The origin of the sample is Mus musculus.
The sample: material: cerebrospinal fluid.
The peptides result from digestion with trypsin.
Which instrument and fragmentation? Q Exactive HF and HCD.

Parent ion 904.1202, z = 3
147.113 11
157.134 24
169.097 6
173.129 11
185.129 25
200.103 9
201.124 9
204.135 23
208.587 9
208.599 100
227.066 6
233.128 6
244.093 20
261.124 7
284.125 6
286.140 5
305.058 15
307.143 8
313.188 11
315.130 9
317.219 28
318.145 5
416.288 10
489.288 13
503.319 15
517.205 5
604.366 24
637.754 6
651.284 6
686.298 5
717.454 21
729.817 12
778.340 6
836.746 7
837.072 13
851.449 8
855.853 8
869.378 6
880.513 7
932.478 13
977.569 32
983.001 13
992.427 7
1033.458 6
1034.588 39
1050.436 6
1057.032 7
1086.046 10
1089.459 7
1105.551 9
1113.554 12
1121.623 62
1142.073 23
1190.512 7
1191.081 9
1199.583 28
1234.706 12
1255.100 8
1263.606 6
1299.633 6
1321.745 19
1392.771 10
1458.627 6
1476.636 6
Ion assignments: none
Best candidate: none found